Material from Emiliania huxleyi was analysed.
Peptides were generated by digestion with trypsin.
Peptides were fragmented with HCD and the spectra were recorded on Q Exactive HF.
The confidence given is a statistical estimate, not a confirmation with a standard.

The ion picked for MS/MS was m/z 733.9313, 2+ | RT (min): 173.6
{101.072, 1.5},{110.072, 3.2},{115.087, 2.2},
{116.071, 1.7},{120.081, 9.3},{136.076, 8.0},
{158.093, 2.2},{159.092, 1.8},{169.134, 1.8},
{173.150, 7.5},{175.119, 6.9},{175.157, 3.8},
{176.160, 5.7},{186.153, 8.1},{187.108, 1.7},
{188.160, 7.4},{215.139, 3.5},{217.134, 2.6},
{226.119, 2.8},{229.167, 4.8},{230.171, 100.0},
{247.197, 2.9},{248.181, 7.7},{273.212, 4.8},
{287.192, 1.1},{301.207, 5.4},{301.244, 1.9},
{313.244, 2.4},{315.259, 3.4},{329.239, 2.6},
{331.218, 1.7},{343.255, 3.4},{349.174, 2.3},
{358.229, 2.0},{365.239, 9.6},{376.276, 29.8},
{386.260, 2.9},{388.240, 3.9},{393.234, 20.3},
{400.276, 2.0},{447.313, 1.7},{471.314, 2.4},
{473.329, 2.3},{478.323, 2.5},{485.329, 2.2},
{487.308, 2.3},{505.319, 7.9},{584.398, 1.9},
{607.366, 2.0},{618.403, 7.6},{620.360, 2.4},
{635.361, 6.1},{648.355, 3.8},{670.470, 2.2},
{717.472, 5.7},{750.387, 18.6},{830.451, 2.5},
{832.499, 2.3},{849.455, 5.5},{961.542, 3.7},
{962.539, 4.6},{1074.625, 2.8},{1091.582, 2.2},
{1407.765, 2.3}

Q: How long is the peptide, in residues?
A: The peptide has 8 residues.

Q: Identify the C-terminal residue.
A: Lysine (K).

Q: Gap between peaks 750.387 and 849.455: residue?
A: Between the peaks lies a gap of 99.068, matching valine (V), for which the residue mass is 99.068.

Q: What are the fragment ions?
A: y1 = 376.276, y2 = 505.319, y3 = 618.403, y4 = 717.472, y5 = 832.499, y6 = 961.542, y7 = 1074.625, b1 = 393.234, b3 = 635.361, b4 = 750.387, b5 = 849.455, b6 = 962.539, b7 = 1091.582, y2-H2O = 487.308, a1 = 365.239, a2 = 478.323, a3 = 607.366, immonium Y = 136.076, tag ion = 230.171

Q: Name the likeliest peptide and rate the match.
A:
* [+229.1629]-YLEDVLEK[+229.1629] | 99%

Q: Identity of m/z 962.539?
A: The peak at m/z 962.539 is b6: the first 6 residues (YLEDVL), charge 1+.